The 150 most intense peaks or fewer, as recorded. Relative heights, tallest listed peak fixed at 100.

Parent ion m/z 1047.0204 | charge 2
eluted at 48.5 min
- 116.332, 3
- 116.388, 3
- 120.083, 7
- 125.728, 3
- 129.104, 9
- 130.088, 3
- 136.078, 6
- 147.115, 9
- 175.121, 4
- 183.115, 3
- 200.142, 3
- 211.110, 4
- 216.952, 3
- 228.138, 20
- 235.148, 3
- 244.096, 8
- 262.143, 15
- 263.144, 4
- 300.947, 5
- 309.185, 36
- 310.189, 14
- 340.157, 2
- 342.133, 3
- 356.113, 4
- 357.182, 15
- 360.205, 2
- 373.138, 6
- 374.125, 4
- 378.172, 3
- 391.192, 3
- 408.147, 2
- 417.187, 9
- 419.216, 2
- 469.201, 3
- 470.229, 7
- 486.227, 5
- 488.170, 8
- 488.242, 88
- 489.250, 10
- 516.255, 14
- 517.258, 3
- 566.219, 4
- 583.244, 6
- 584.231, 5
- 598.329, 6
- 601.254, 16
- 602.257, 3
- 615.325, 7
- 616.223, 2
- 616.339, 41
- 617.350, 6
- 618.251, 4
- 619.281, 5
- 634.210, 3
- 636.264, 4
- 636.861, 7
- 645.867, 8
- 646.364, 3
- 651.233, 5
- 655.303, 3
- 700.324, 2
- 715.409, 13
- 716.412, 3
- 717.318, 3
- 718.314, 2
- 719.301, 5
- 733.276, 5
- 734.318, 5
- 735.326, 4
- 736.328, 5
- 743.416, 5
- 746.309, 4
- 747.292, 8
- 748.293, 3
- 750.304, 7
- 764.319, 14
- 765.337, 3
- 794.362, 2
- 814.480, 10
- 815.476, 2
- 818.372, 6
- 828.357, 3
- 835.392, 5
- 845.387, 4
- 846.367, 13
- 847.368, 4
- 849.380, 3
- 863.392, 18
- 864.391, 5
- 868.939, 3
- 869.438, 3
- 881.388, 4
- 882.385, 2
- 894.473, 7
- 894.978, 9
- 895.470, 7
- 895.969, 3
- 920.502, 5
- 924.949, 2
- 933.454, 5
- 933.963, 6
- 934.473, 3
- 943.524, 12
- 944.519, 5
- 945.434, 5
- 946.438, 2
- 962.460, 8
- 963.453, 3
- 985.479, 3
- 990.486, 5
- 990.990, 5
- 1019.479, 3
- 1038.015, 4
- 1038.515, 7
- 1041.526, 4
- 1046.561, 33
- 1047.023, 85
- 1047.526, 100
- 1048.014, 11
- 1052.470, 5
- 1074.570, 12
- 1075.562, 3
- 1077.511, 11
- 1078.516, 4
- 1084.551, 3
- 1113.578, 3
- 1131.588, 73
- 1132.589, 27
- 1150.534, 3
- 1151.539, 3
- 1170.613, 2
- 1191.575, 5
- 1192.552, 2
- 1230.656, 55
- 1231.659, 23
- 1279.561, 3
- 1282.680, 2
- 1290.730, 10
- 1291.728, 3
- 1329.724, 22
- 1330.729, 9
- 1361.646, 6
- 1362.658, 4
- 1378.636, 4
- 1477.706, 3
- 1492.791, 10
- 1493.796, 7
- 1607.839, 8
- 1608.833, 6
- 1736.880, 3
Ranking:
#1 LNEEDYVVGMEVVKPEDK - firm, 99%
PTMs: none | Formula: C91H145N21O33S | Theoretical neutral mass: 2092.0034 Da | Error: +10.9 ppm | Explained intensity: 71% | Bonds covered: 17 of 17 | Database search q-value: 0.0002 | Precursor neutral mass: 2092.026 Da
Peak assignments: 1047.53 is p++ 13C, 488.24 is y4, 1047.02 is p++, 1131.59 is y10, 1230.66 is y11, 616.34 is y5, 1132.59 is y10 13C, 1231.66 is y11 13C, 1329.72 is y12, 228.14 is b2, 863.39 is b7, 601.25 is b5, 262.14 is y2, 357.18 is b3, 764.32 is b6, 715.41 is y6, 846.37 is b7-NH3, 943.52 is y8, 1074.57 is y9, 489.25 is y4 13C, 814.48 is y7, 1492.79 is y13, 1330.73 is y12 13C, 417.19 is VGME internal, 147.12 is y1, 129.10 is y1-H2O, 244.10 is NE internal, 962.46 is b8, 747.29 is b6-NH3, 488.17 is NEED internal, 1493.80 is y13 13C, 470.23 is y4-H2O, 1038.52 is p-NH3++, 373.14 is NEE internal, 933.96 is y16++ 13C, 136.08 is Y immonium, 583.24 is b5-H2O, 598.33 is y5-H2O, 486.23 is b4, 990.99 is y17++ 13C, 990.49 is y17++, 945.43 is b8-NH3, 864.39 is b7 13C, 584.23 is b5-NH3, 835.39 is a7, 933.45 is y16++, 944.52 is y8 13C, 736.33 is a6, 374.13 is EED internal, 1378.64 is b12, 746.31 is b6-H2O, 1038.02 is p-H2O++, 847.37 is b7-NH3 13C, 263.14 is YV internal, 211.11 is b2-NH3, 356.11 is EED-H2O internal, 845.39 is b7-H2O, 235.15 is YV-CO internal, 1477.71 is b13, 716.41 is y6 13C, 130.09 is y1-NH3, 378.17 is DYV internal, 1150.53 is b10, 469.20 is b4-NH3, 1279.56 is b11, 391.19 is y3, 868.94 is y15++, 200.14 is a2, 1113.58 is y10-H2O, 1736.88 is y15, 602.26 is b5 13C, 1019.48 is b9, 748.29 is b6-NH3 13C, 869.44 is y15++ 13C, 342.13 is PED internal, 1151.54 is b10 13C, 340.16 is b3-NH3, 815.48 is y7 13C, 408.15 is EDY internal, 946.44 is b8-NH3 13C, 924.95 is y16-NH3++

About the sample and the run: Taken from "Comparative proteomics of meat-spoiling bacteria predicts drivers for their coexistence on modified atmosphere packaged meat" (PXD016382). The sample: material: bacterial cells; medium: meat simulation medium; time: exponential growth phase. Proteolysis was carried out with trypsin. Peptides were fragmented with HCD and the spectra were recorded on Q Exactive HF-X.